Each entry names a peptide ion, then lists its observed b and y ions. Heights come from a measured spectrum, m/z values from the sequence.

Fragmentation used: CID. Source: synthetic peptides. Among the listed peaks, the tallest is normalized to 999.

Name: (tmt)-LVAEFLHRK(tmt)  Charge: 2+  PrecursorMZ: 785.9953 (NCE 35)
343.254 669 b(1)
376.276 999 y(1)
442.323 569 b(2)
465.298 330 y(5)++
513.360 350 b(3)
520.311 30 b(7)++
529.819 50 y(6)++
532.377 270 y(2)
565.338 50 y(7)++
598.361 380 b(8)++
614.872 270 y(8)++
642.402 909 b(4)
669.436 410 y(3)
782.520 40 y(4)
789.471 250 b(5)
902.555 480 b(6)
929.588 829 y(5)
1039.614 240 b(7)
1058.631 360 y(6)
1129.668 829 y(7)
1195.715 519 b(8)
1228.736 779 y(8)

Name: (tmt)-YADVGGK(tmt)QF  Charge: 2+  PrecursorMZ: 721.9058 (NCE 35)
393.234 140 b(1)
464.271 100 b(2)
575.337 220 b(7)++
579.298 999 b(3)
639.366 350 b(8)++
651.403 40 y(3)
678.366 160 b(4)
708.424 70 y(4)
735.387 50 b(5)
765.446 260 y(5)
792.409 30 b(6)
864.514 869 y(6)
979.541 160 y(7)
1050.578 200 y(8)
1149.667 10 b(7)

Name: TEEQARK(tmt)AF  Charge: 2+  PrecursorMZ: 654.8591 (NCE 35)
231.098 32 b(2)
358.172 11 b(6)++
360.140 21 b(3)
375.745 42 y(4)++
411.263 32 y(5)++
475.293 489 y(6)++
488.199 21 b(4)
536.801 149 b(7)++
539.814 999 y(7)++
559.236 106 b(5)
572.320 372 b(8)++
594.381 170 y(3)
604.335 64 y(8)++
715.337 53 b(6)
750.482 21 y(4)
821.519 32 y(5)
949.578 11 y(6)
1078.621 21 y(7)

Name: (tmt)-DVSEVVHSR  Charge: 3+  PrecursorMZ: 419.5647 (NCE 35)
131.579 10 y(2)++
175.119 150 y(1)
200.109 200 y(3)++
249.643 170 y(4)++
262.151 200 y(2)
299.177 100 y(5)++
345.197 40 b(1)
363.698 90 y(6)++
399.210 979 y(3)
407.214 70 y(7)++
444.266 20 b(2)
456.749 20 y(8)++
498.278 999 y(4)
531.298 60 b(3)
541.788 160 b(8)++
597.347 70 y(5)
660.340 310 b(4)
726.389 20 y(6)
759.409 210 b(5)
858.477 80 b(6)

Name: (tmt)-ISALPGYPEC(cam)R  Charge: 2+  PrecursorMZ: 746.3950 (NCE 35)
335.150 240 y(2)
343.254 170 b(1)
430.286 200 b(2)
501.323 569 b(3)
531.755 10 y(9)++
561.245 130 y(4)
614.407 719 b(4)
711.460 30 b(5)
724.308 70 y(5)
768.482 80 b(6)
781.330 60 y(6)
878.383 999 y(7)
931.545 250 b(7)
991.467 150 y(8)
1062.504 110 y(9)
1149.536 440 y(10)
1157.640 150 b(9)
1317.671 50 b(10)

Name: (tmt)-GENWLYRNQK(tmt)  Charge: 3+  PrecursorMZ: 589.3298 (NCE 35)
376.276 375 y(1)
387.743 166 y(4)++
416.234 333 b(2)
469.274 250 y(5)++
504.334 250 y(2)
525.817 83 y(6)++
530.277 291 b(3)
574.806 999 b(7)++
618.377 583 y(3)
618.856 250 y(7)++
631.828 208 b(8)++
675.878 916 y(8)++
695.857 166 b(9)++
716.357 624 b(4)
740.399 166 y(9)++
774.478 42 y(4)
829.441 500 b(5)
992.504 125 b(6)

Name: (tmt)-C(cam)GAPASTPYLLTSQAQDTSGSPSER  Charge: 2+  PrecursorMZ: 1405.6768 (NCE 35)
390.201 20 b(1)
447.222 160 b(2)
488.246 100 y(4)
518.259 410 b(3)
575.278 30 y(5)
615.312 50 b(4)
632.300 70 y(6)
675.300 10 y(13)++
686.349 260 b(5)
719.332 90 y(7)
773.381 270 b(6)
820.380 999 y(8)
874.429 549 b(7)
920.440 20 y(17)++
935.406 170 y(9)
968.966 20 y(18)++
1063.006 50 y(20)++
1063.465 120 y(10)
1098.524 30 y(21)++
1134.502 519 y(11)
1147.051 50 y(22)++
1182.569 40 y(23)++
1211.080 20 y(24)++
1247.629 310 b(10)
1262.561 150 y(12)
1349.593 330 y(13)
1360.713 410 b(11)
1450.641 460 y(14)
1461.761 170 b(12)
1548.793 70 b(13)
1563.724 350 y(15)
1676.809 310 y(16)
1747.889 110 b(15)
1839.872 50 y(17)
1875.947 130 b(16)
1936.925 799 y(18)
1990.974 460 b(17)

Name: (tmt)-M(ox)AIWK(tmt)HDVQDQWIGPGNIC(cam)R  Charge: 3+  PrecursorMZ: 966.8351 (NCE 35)
621.365 111 b(6)++
678.879 444 b(7)++
716.351 222 y(6)
728.413 111 b(8)++
773.372 666 y(7)
849.956 999 b(10)++
886.456 333 y(8)
913.985 555 b(11)++
1007.024 222 b(12)++
1063.567 444 b(13)++
1072.536 222 y(9)
1076.550 111 y(16)++
1169.589 222 y(17)++
1200.594 777 y(10)
1261.650 222 y(19)++
1315.621 111 y(11)
1362.693 111 b(19)++
1443.680 111 y(12)
1542.748 444 y(13)

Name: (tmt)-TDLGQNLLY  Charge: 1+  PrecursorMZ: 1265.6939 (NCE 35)
446.245 170 b(2)
559.329 100 b(3)
616.350 70 b(4)
744.409 200 b(5)
820.456 10 y(7)
858.452 579 b(6)
971.536 849 b(7)
1084.620 999 b(8)

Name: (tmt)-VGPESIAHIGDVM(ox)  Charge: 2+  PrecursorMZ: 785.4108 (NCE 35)
265.122 22 y(2)
329.239 33 b(1)
386.260 22 b(2)
437.170 22 y(4)
510.787 209 b(8)++
550.254 66 y(5)
567.329 121 b(9)++
595.840 99 b(10)++
612.355 55 b(4)
653.354 999 b(11)++
687.313 77 y(6)
699.387 55 b(5)
702.888 680 b(12)++
758.350 88 y(7)
812.472 110 b(6)
883.509 307 b(7)
958.466 22 y(9)
1020.568 198 b(8)
1133.652 88 b(9)
1241.583 33 y(12)
1305.700 22 b(11)

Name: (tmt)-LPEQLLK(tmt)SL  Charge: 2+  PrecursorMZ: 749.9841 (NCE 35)
343.254 460 b(1)
345.242 10 y(4)++
440.307 40 b(2)
569.350 110 b(3)
576.392 130 y(3)
578.861 50 y(8)++
640.921 450 b(7)++
684.437 240 b(8)++
689.476 130 y(4)
697.408 60 b(4)
802.560 70 y(5)
810.492 50 b(5)
923.576 60 b(6)
930.619 110 y(6)
1059.661 20 y(7)
1156.714 999 y(8)

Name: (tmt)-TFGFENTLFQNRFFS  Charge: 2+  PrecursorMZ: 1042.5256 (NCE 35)
331.218 80 b(1)
473.233 30 y(7)++
478.286 110 b(2)
535.308 160 b(3)
556.288 80 y(4)
580.298 10 y(9)++
637.320 40 y(10)++
670.331 120 y(5)
682.376 230 b(4)
701.841 60 y(11)++
775.375 50 y(12)++
798.389 270 y(6)
803.886 90 y(13)++
811.419 400 b(5)
842.936 340 b(12)++
877.420 150 y(14)++
916.470 420 b(13)++
925.462 380 b(6)
945.458 380 y(7)
990.004 999 b(14)++
1026.509 320 b(7)
1058.542 190 y(8)
1139.593 360 b(8)
1159.589 120 y(9)
1273.632 400 y(10)
1286.662 260 b(9)
1402.675 160 y(11)
1414.720 130 b(10)
1528.763 60 b(11)
1549.743 40 y(12)
1606.765 250 y(13)
1684.865 30 b(12)
1753.833 200 y(14)

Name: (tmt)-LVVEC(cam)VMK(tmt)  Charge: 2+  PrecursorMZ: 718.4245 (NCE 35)
343.254 999 b(1)
376.276 579 y(1)
442.323 879 b(2)
497.767 10 y(6)++
507.316 649 y(2)
541.391 599 b(3)
606.385 470 y(3)
670.434 779 b(4)
766.415 829 y(4)
830.464 549 b(5)
895.458 749 y(5)
929.533 370 b(6)
994.526 929 y(6)
1060.573 300 b(7)
1093.595 809 y(7)

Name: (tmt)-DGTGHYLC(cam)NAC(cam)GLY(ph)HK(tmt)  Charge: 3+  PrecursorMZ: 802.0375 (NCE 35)
257.171 70 y(2)++
345.197 310 b(1)
349.177 430 b(5)++
376.276 869 y(1)
378.686 140 y(3)++
402.219 40 b(2)
430.709 509 b(6)++
435.228 70 y(4)++
463.739 470 y(5)++
487.251 210 b(7)++
503.266 160 b(3)
513.335 989 y(2)
543.754 210 y(6)++
560.288 300 b(4)
567.266 180 b(8)++
579.272 500 y(7)++
624.287 749 b(9)++
636.294 350 y(8)++
659.806 829 b(10)++
697.347 859 b(5)
716.309 440 y(9)++
739.821 809 b(11)++
756.364 999 y(3)
768.332 809 b(12)++
772.851 390 y(10)++
824.874 210 b(13)++
854.383 529 y(11)++
860.410 490 b(6)
869.448 300 y(4)
922.912 130 y(12)++
926.470 869 y(5)
946.389 939 b(14)++
973.494 609 b(7)
1001.947 140 y(14)++
1014.918 509 b(15)++
1030.458 579 y(15)++
1086.500 140 y(6)
1133.525 190 b(8)
1157.538 200 y(7)
1247.568 280 b(9)
1271.581 120 y(8)
1318.605 160 b(10)
1431.611 70 y(9)
1478.635 40 b(11)
1535.657 10 b(12)
1544.695 20 y(10)
1648.741 20 b(13)